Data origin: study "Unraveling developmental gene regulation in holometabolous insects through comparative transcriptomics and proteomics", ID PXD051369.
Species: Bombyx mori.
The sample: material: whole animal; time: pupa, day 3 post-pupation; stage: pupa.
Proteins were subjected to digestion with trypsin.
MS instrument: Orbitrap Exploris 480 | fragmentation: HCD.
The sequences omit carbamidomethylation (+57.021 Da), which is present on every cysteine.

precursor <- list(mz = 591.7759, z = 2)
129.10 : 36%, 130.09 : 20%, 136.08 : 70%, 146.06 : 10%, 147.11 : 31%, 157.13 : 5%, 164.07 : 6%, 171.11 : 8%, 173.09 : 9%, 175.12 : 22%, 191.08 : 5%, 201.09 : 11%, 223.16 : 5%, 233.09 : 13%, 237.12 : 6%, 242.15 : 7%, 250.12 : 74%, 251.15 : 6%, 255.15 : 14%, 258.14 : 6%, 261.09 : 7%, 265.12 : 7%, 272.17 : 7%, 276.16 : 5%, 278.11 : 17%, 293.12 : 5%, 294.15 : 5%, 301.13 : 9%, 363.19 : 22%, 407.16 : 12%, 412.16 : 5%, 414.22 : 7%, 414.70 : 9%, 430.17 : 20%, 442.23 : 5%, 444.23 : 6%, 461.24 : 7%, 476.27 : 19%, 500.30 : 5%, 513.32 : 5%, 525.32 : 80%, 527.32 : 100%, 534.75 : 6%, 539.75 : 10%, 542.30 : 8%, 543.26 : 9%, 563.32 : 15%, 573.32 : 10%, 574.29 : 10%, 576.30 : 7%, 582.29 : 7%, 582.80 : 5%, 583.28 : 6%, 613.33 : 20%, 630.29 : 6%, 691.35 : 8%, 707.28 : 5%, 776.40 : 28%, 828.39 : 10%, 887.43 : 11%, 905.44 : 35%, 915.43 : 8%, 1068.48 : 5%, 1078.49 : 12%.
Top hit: NYEYHISEK [99%]
Molecular formula: C53H75N13O18; Backbone bonds with an ion: 8 of 8; Order not shown by the fragments: none
Labelled peaks: y(1)-H2O 129.10 | y(1)-NH3 130.09 | imm. Y 136.08 | y(1) 147.11 | HI-CO internal 223.16 | a(2) 250.12 | HI internal 251.15 | y(2)-H2O 258.14 | b(2)-NH3 261.09 | YE-CO internal 265.12 | y(2) 276.16 | b(2) 278.11 | YE internal 293.12 | YH internal 301.13 | y(3) 363.19 | b(3) 407.16 | EYH-H2O internal 412.16 | YHI internal 414.22 | EYH internal 430.17 | y(4) 476.27 | y(8)(2+) 534.75 | EYHI internal 543.26 | y(5) 613.33 | b(5) 707.28 | y(6) 776.40 | y(7)-H2O 887.43 | y(7) 905.44